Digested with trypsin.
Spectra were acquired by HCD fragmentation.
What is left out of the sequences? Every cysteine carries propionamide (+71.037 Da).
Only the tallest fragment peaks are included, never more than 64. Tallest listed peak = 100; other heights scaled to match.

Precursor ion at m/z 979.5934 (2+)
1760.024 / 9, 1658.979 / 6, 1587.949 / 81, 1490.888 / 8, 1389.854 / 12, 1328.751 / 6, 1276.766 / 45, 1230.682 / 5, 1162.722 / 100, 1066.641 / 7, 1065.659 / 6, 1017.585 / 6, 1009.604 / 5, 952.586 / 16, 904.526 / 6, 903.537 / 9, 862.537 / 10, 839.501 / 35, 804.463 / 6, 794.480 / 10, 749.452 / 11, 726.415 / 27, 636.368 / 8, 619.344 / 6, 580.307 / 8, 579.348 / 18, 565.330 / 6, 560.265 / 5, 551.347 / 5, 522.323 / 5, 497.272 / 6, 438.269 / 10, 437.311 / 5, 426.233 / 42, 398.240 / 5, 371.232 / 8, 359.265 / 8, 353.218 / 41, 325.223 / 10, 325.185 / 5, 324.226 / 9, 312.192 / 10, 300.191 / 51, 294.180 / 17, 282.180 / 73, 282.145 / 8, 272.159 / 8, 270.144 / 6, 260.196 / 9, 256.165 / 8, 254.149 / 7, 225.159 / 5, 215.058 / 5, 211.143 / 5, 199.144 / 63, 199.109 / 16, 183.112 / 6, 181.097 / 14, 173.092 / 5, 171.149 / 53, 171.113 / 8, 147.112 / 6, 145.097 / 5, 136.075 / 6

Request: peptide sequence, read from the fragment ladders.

Precursor neutral mass is 1957.172 Da (m/z 979.5934, charge state 2+).

Start at 19.018 (water plus a proton) and follow the y series from the C-terminus:
y1 147.112: +128.094 = K
y2 260.196: +113.084 = L/I
y3 359.265: +99.069 = V
y4 522.323: +163.058 = Y
y5 579.348: +57.025 = G
y6 726.415: +147.067 = F
y7 839.501: +113.086 = L/I
y8 952.586: +113.085 = L/I
y9 1065.659: +113.073 = L/I
y10 1162.722: +97.063 = P
y11 1276.766: +114.044 = N
y12 1389.854: +113.088 = L/I
y13 1490.888: +101.034 = T
y14 1587.949: +97.061 = P
y15 1658.979: +71.030 = A
y16 1760.024: +101.045 = T
End of the y ladder to MH+: 198.16 = a mass that would fit V + V

b ladder, starting at 1.007 for a proton, read from the N-terminus:
b2 199.144: +198.137 = a mass that would fit V + V
b3 300.191: +101.047 = T
b4 371.232: +71.041 = A

Combined: (198.137 Da)TAPTLNPLLLFGYVLK. These steps give only the mass of each gap. Leu and Ile weigh the same, so both are written L.

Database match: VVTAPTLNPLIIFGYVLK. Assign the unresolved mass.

The gap of 198.137 is VV, calculated 198.137.
The whole peptide comes to 1957.165 Da, against 1957.172 measured.

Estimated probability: 99%
Peak assignments: Imm-Y at 136.075 | internal TA-CO at 145.097 | y1 at 147.112 | internal PT-CO at 171.113 | a2 at 171.149 | internal TA at 173.092 | internal PT-H2O at 181.097 | internal PT at 199.109 | b2 at 199.144 | internal PL at 211.143 | internal VTA-H2O at 254.149 | y2 at 260.196 | internal TAP at 270.144 | internal VTA at 272.159 | b3-H2O at 282.180 | internal PTL-H2O at 294.180 | b3 at 300.191 | internal PTL at 312.192 | internal PLI at 324.226 | internal LNP at 325.185 | b4-H2O at 353.218 | y3 at 359.265 | b4 at 371.232 | internal PTLN at 426.233 | internal PLII at 437.311 | internal LNPL at 438.269 | y4 at 522.323 | y5 at 579.348 | internal PTLNPL at 636.368 | y6 at 726.415 | y14 2+ at 794.480 | y7 at 839.501 | y8 at 952.586 | y9 at 1065.659 | y10 at 1162.722 | y11 at 1276.766 | y12 at 1389.854 | y13 at 1490.888 | y14 at 1587.949 | y15 at 1658.979 | y16 at 1760.024